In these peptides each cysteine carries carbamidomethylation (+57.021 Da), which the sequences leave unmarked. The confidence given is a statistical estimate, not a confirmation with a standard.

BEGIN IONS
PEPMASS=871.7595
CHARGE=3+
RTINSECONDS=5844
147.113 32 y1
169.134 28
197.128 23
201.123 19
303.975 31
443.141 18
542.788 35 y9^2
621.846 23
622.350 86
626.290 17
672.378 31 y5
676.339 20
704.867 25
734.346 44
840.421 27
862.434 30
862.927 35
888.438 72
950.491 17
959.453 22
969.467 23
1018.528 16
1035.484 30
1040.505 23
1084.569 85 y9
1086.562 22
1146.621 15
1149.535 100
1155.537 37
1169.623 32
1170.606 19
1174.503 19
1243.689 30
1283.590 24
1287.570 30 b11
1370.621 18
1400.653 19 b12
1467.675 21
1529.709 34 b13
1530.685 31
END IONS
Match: VDFALSCHEDLLEPVSEPIEWK (90%)
Mods: only the fixed ones
Calculated mass: 2612.2469 Da
Precursor error: +3.8 ppm
Matched intensity: 21%
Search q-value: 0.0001
Protein: Glutamine-dependent NAD(+) synthetase (NADSYN1, Q3ZBF0)
Taxon: Bos taurus
Observed mass: 2612.257 Da
Another precursor seems to contribute: GSIRDFPDFNPSQDAETLYNAMK/3 at m/z 872.74, with 676.34: b6, 969.47: y8, 1035.48: b9, 1040.51: y9, 1149.54: b10, 1155.54: y10, 1283.59: y11, 1370.62: y12, 1467.68: y13

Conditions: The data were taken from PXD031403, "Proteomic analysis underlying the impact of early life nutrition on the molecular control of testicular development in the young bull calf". The sample analysed here came from Bos taurus. Sample conditions: material: testes parenchyma. Proteolytic enzyme: trypsin. Instrument and fragmentation method: Q Exactive, HCD.